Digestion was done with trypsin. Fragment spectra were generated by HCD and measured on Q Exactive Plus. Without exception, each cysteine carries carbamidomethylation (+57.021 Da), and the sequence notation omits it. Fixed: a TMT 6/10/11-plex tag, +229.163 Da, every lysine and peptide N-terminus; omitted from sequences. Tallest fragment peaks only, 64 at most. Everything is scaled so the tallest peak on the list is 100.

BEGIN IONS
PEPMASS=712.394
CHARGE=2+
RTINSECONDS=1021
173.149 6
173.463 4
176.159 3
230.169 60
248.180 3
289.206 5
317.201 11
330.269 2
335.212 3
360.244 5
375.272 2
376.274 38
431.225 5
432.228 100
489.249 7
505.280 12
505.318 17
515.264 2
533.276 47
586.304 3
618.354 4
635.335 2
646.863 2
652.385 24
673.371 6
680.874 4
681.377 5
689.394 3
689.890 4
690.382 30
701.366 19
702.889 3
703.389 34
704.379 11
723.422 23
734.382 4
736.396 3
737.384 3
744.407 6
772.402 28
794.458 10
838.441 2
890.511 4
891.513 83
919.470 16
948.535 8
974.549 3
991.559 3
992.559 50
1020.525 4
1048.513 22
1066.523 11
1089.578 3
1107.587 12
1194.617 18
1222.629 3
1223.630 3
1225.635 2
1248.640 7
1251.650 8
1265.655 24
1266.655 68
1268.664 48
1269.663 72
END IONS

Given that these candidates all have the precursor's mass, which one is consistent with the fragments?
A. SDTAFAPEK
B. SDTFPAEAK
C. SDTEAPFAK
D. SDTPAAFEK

D - SDTPAAFEK.

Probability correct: 99%
Identified fragments:
mz,ion
230.169,intact tag
289.206,a1
317.201,b1
376.274,y1
432.228,b2
505.280,a3
505.318,y2
515.264,b3-18
533.276,b3
652.385,y3
673.371,a5
701.366,b5
703.389,parent-18^2
723.422,y4
744.407,a6
772.402,b6
794.458,y5
891.513,y6
919.470,b7
974.549,y7-18
992.559,y7
1048.513,b8
1089.578,y8-18
1107.587,y8